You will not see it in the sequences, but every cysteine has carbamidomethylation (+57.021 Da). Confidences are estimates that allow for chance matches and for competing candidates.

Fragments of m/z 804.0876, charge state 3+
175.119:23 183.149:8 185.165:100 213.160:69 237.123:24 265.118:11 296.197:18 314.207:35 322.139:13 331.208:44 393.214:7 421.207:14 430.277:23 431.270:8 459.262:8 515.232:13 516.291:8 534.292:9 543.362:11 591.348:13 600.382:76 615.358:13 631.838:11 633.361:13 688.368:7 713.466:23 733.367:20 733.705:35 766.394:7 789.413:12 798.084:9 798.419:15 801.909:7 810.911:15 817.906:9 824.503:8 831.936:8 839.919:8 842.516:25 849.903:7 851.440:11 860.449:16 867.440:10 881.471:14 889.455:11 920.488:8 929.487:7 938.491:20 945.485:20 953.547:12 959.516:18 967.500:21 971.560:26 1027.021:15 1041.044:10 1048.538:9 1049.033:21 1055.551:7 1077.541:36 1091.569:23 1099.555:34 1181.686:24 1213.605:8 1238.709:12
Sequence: LVTYGVVSGDVTPIEEIGLVGVR + a calcium ion in place of two protons (+37.947 Da) (site open)
Match confidence: good, 90%
Protein match: Allophycocyanin alpha chain (apcA, Q01951)
Organism: Synechocystis sp.
Precursor neutral mass: 2409.241 Da
Identified fragments:
| m/z | ion |
|---|---|
| 185.165 | a2 |
| 600.382 | y6 |
| 213.160 | b2 |
| 331.208 | y3 |
| 314.207 | b3 |
| 733.705 | y21(3+) 13C |
| 1099.555 | y21(2+) |
| 971.560 | y9 |
| 842.516 | y8 |
| 237.123 | internal TY-CO |
| 1181.686 | y11 |
| 175.119 | y1 |
| 713.466 | y7 |
| 430.277 | y4 |
| 1049.033 | y20(2+) |
| 967.500 | y19(2+) |
| 733.367 | y21(3+) |
| 296.197 | b3-H2O |
| 798.419 | prec-NH3(3+) |
| 421.207 | internal VTYG |
| 322.139 | internal TYG |
| 633.361 | b6 |
| 591.348 | y11(2+) |
| 953.547 | y9-H2O |
| 889.455 | y17(2+) |
| 265.118 | internal TY |
| 543.362 | y5 |
| 534.292 | b5 |
| 798.084 | prec-H2O(3+) |
| 824.503 | y8-H2O |
| 839.919 | y16(2+) |
| 459.262 | b4-H2O |
| 766.394 | y22(3+) |

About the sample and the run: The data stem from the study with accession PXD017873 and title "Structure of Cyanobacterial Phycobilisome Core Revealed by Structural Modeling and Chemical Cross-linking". The sample was prepared from Synechocystis sp. PCC 6803 substr. GT-S. Sample conditions: treatment: BS3 chemical cross-linking. Enzyme: trypsin. Measured on Q Exactive HF.